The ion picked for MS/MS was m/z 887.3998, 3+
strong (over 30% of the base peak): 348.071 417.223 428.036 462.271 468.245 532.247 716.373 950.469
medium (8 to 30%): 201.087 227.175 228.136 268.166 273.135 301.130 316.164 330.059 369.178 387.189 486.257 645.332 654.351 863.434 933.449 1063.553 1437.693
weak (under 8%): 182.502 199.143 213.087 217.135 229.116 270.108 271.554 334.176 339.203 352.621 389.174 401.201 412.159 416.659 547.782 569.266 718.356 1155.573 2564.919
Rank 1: VAESVVSVDSDVEC(cam)SM(ox)SFAIDNQR - high
Modified residues: carbamidomethylation on C14 and oxidation on M16 | Formula: C108H174N30O44S2 | Precursor mass error: +1.3 ppm | Bond coverage: 8 of 23 | Precursor neutral mass: 2659.178 Da
Peak annotations: 417.223 (y3) | 532.247 (y4) | 645.332 (y5) | 716.373 (y6) | 863.434 (y7) | 950.469 (y8) | 387.189 (b4) | 486.257 (b5) | 933.449 (y8-NH3) | 369.178 (b4-H2O) | 468.245 (b5-H2O) | 654.351 (b7-H2O) | 199.143 (internal VV) | 201.087 (internal AE) | 401.201 (internal VSVD)

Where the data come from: Sample conditions: organism: Bacillus sp. The peptides result from digestion with trypsin.